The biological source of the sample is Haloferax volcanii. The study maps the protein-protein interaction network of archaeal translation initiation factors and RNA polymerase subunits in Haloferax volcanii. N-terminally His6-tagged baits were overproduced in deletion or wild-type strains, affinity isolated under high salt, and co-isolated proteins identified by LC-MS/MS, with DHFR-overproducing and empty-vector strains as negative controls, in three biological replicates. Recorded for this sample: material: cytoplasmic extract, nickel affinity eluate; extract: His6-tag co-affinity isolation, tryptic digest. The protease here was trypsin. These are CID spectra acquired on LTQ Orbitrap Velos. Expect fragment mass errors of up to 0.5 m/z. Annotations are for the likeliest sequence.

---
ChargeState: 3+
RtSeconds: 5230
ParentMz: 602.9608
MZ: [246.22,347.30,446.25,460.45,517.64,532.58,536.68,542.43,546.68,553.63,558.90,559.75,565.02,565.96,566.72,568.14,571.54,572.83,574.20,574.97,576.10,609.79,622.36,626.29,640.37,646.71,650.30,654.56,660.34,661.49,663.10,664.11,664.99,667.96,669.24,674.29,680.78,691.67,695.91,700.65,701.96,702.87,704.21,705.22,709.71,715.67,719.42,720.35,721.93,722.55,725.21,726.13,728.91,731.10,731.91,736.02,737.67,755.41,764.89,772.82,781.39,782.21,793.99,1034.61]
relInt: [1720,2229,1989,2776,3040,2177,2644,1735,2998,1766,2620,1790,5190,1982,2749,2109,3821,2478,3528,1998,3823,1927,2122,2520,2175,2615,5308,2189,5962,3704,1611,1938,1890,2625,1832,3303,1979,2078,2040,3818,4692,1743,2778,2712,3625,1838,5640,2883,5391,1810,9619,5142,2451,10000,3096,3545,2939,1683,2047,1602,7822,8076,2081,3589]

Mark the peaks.
731.10 (b13(2+)); 781.39 (b14(2+)); 660.34 (y6); 1034.61 (b9); 574.20 (b10(2+)); 674.29 (b12(2+)); 517.64 (b9(2+)); 460.45 (y4); 626.29 (y11(2+)); 347.30 (y3); 609.79 (b11(2+)); 246.22 (y2); 755.41 (y7-H2O)

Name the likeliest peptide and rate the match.
1) HSIM[+15.9949]AGYEELAELTAR (very strong, 98%)

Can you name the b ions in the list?
b9, b10, b11, b12, b13 and b14.

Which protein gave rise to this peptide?
tRNA 2-thiolation protein NcsA (ncsA, D4GSH6), residues 269 to 284.

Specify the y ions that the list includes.
y2, y3, y4, y6 and y11.

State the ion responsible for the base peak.
Assignment for m/z 731.10: b13(2+), i.e. the first 13 residues (HSIMAGYEELAEL), charge 2+.